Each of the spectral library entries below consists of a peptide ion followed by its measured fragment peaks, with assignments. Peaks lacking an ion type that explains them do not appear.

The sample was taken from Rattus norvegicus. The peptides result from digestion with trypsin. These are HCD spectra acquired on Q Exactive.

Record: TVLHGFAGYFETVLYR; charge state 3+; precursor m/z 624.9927
(173.128 0.52) [a2]
(175.119 0.41) [y1]
(201.123 0.34) [b2]
(292.128 0.23) [int AGY]
(321.154 0.16) [y2-NH3]
(338.181 0.32) [y2]
(451.266 0.84) [b4]
(508.284 0.17) [b5]
(550.333 0.53) [y4]
(651.380 1.00) [y5]
(655.358 0.15) [b6]
(726.385 0.18) [b7]
(762.409 0.25) [y6-H2O]
(780.423 0.85) [y6]
(783.411 0.55) [b8]
(918.482 0.40) [a9]
(927.491 0.39) [y7]
(946.471 0.53) [b9]
(1093.535 0.14) [b10]
Chance of being right: 99%

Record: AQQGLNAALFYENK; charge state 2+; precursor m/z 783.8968
(183.076 0.65) [b2-NH3]
(200.103 0.99) [b2]
(244.129 0.30) [y2-NH3]
(257.124 0.31) [int NAA]
(261.156 0.61) [y2]
(285.155 0.59) [int GLN]
(299.170 0.23) [int QGL]
(311.136 0.25) [b3-NH3]
(370.208 0.23) [int LNAA]
(372.189 0.38) [y3-H2O]
(390.200 0.34) [y3]
(553.261 0.95) [y4]
(595.283 0.31) [b6-NH3]
(675.345 0.37) [y12-H2O++]
(700.330 1.00) [y5]
(813.410 0.59) [y6]
(884.450 0.75) [y7]
(955.483 0.50) [y8]
(1069.532 0.77) [y9]
(1182.609 0.30) [y10]
(1239.633 0.71) [y11]
(1367.692 0.29) [y12]
(1368.691 0.32) [y12 iso1]
Chance of being right: 99%